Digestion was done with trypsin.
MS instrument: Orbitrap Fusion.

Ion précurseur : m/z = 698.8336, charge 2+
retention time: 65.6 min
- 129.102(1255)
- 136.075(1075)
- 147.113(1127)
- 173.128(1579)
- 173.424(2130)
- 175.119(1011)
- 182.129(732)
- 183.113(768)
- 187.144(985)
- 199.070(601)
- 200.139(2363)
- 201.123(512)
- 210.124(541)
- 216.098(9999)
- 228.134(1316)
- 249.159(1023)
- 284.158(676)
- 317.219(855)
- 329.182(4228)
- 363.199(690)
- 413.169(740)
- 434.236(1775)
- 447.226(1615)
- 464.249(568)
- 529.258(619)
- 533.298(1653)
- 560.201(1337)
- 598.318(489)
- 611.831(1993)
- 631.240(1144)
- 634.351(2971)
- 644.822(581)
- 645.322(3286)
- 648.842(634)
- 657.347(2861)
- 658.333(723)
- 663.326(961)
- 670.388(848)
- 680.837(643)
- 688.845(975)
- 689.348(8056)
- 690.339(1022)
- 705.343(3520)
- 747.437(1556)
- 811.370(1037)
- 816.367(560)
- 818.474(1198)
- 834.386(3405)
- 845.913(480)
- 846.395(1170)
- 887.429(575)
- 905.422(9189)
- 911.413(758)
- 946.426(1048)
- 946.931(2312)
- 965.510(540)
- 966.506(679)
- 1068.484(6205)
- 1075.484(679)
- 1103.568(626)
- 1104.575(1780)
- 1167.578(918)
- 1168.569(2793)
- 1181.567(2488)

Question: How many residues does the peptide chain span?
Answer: The peptide has 13 residues.

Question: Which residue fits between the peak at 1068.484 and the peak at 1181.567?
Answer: The separation is 113.083, consistent with leucine or isoleucine (L/I) at residue mass 113.084.

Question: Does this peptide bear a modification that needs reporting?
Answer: No, none to report.

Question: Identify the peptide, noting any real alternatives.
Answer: {"TNLYAEGDSEGIK": "99%"}

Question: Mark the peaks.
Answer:
m/z 216.098: b2
m/z 905.422: y9
m/z 1068.484: y10
m/z 329.182: b3
m/z 705.343: y7
m/z 834.386: y8
m/z 1181.567: y11
m/z 533.298: y5
m/z 129.102: y1-H2O
m/z 147.113: y1
m/z 136.075: Imm-Y
m/z 317.219: y3
m/z 199.070: b2-NH3
m/z 816.367: y8-H2O

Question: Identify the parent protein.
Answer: Knotted carbamoyltransferase YgeW (ygeW, A0ABV1D6Q0, Enterocloster hominis), residues 282 to 294.

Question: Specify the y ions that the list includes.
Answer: y1, y3, y5, y7, y8, y9, y10 and y11.

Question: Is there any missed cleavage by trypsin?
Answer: None.